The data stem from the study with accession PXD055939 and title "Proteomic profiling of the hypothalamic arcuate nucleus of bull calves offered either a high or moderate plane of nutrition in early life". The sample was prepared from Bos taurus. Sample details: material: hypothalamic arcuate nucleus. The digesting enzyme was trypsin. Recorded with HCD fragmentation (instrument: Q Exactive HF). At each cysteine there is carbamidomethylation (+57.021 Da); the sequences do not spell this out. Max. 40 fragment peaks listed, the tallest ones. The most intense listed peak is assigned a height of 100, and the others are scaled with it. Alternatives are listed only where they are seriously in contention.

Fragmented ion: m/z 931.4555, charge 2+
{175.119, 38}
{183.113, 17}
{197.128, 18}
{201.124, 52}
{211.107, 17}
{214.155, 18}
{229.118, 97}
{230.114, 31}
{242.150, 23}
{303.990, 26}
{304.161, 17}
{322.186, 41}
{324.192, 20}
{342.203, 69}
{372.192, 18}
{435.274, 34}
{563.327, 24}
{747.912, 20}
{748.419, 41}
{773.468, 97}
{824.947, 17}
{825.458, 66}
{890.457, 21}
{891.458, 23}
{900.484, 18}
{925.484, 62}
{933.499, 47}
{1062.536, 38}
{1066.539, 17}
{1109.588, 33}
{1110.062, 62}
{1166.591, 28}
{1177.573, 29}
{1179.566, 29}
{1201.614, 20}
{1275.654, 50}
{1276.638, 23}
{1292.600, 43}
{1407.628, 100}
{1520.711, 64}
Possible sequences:
  EVILDDDECPLQIFR: 0.99
PTMs: only the fixed ones | Chemical formula: C81H128N20O28S | Calculated mass: 1860.8928 Da | Error: +2.0 ppm | Matched intensity: 56% | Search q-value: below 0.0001 | Residues the ladder does not order: E1-V2, P10-L11
Interpreted peaks: y11 = 1407.628, b2 = 229.118, y6 = 773.468, b3 = 342.203, y12 = 1520.711, a2 = 201.124, y7 = 933.499, y10 = 1292.600, y2 = 322.186, y8 = 1062.536, y1 = 175.119, y3 = 435.274, y9 = 1177.573, y4 = 563.327, internal LQ = 242.150, b3-H2O = 324.192, internal LQ-CO = 214.155, b2-H2O = 211.107